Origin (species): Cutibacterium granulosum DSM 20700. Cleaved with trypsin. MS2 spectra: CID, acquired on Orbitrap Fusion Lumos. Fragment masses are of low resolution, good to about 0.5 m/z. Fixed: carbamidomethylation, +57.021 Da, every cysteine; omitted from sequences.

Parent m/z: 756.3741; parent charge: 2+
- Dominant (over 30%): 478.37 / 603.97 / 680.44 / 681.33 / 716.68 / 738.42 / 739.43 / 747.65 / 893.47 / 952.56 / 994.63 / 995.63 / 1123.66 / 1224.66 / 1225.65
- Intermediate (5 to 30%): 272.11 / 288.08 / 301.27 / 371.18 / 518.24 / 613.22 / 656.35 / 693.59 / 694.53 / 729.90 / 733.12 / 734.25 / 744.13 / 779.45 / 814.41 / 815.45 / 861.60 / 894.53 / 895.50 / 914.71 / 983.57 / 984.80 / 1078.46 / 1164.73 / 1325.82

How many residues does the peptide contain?
13 residues long.

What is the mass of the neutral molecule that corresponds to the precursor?
Evaluating 2 × (m/z − 1.00728) gives 1510.734 Da.

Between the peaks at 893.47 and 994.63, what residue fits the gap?
The gap amounts to 101.16; the matching residue is threonine (T) at residue mass 101.05.

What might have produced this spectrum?
WTTETNVSDFLAK
Reliability: very high

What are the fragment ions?
m/z 288.08: b2+
m/z 371.18: b3-H2O+
m/z 478.37: y4+
m/z 518.24: b4+
m/z 680.44: y6+
m/z 681.33: y6+ 13C
m/z 747.65: prec-H2O++
m/z 779.45: y7+
m/z 814.41: b7-H2O+
m/z 815.45: b7-NH3+
m/z 893.47: y8+
m/z 894.53: y8+ 13C
m/z 994.63: y9+
m/z 1123.66: y10+
m/z 1224.66: y11+
m/z 1225.65: y11+ 13C
m/z 1325.82: y12+

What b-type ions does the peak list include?
b2 and b4.

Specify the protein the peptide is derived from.
Probable endolytic peptidoglycan transglycosylase RlpA (rlpA, U1EZR1), residues 101 to 113.